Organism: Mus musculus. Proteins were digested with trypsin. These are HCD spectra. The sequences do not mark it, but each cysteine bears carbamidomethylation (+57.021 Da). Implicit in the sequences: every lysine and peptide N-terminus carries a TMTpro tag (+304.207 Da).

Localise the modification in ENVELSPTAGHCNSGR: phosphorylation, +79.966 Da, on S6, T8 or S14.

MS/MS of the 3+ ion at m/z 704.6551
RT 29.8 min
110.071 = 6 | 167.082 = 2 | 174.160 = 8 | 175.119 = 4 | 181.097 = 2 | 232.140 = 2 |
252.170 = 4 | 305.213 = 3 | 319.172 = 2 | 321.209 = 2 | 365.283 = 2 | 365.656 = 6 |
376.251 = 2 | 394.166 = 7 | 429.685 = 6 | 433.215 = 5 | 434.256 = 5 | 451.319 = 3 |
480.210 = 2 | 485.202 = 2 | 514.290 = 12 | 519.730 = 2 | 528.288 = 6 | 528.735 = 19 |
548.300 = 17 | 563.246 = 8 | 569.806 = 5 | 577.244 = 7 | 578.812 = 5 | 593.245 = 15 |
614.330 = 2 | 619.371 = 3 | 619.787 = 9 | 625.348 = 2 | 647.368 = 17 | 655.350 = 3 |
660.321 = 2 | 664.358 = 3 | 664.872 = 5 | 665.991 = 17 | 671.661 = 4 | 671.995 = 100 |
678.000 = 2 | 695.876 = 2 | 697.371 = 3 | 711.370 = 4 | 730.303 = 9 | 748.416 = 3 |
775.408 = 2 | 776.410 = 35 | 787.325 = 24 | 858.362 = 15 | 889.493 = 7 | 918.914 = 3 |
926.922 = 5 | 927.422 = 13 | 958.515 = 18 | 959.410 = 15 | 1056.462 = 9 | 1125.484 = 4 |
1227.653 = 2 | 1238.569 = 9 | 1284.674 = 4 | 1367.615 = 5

The site turns out to be S6: ENVELS[Phospho]PTAGHCNSGR. Fits S6, not T8: y10++ at 528.735, y9 at 959.410 and y10 at 1056.462. Supporting ion data: y10++ at 528.735, y5 at 593.245 and y7 at 787.325. Fit: S6, not S14.

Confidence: high
Peak assignments: 671.995 precursor-H3PO4+++, 776.410 b4, 787.325 y7, 528.735 y10++, 958.515 b6-H3PO4, 548.300 b2, 647.368 b3, 593.245 y5, 959.410 y9, 858.362 y8, 730.303 y6, 619.787 y12-H3PO4++, 1056.462 y10, 1238.569 y12-H3PO4, 563.246 y11-H3PO4++, 394.166 y7++, 889.493 b5, 365.656 y6++, 429.685 y8++, 110.071 H immonium, 434.256 b1, 1367.615 y13-H3PO4, 433.215 y4, 1125.484 y11-H3PO4, 175.119 y1, 711.370 b11-H3PO4++, 1284.674 b10-H3PO4, 305.213 whole tag, 748.416 a4, 619.371 a3, 319.172 y3, 232.140 y2, 480.210 y9++, 519.730 y10-H2O++, 1227.653 b9-H3PO4